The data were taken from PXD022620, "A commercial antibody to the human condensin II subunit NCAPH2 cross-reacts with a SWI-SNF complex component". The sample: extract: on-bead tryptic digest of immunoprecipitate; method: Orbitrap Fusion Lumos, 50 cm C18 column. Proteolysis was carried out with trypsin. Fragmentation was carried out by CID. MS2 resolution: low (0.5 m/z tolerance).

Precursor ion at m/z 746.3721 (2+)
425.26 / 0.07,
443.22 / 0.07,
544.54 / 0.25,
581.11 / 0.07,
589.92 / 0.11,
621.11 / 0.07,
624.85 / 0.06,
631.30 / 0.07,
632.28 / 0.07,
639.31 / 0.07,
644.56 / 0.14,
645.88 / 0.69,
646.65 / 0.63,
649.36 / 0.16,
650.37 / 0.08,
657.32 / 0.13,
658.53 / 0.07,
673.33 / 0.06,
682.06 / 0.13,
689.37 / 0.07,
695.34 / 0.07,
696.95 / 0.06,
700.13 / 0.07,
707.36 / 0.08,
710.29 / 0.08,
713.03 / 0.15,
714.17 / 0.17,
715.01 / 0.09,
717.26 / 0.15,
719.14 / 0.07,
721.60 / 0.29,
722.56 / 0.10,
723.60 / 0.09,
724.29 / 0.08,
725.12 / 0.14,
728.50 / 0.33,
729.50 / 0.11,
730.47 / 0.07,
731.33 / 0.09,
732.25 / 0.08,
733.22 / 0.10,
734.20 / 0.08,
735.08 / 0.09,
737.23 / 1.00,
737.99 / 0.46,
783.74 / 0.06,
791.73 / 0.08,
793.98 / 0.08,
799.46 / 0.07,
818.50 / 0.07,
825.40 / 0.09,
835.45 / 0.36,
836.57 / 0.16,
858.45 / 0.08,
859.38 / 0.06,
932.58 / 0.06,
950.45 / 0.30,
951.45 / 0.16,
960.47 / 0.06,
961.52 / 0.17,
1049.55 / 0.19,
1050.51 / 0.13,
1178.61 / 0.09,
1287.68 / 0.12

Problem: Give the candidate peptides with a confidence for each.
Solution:
1) EALEVDWSSEKAK (99%)

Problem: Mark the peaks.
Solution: 737.23: precursor-H2O^2+, 835.45: y7, 950.45: y8, 1049.55: y9, 836.57: y7 isotope, 649.36: y6, 951.45: y8 isotope, 657.32: b6, 682.06: y12^2+, 1050.51: y9 isotope, 589.92: y10^2+, 1178.61: y10, 825.40: b7-H2O, 650.37: y6 isotope, 425.26: b4-H2O, 632.28: y6-NH3, 639.31: b6-H2O, 443.22: b4, 631.30: y6-H2O, 818.50: y7-NH3, 932.58: y8-H2O

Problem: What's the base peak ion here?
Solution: m/z 737.23 is assigned as precursor-H2O^2+, that is, the whole peptide after loss of water.

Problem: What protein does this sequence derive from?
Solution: SUMO-activating enzyme subunit 1 (SAE1, Q9UBE0), residues 218 to 230.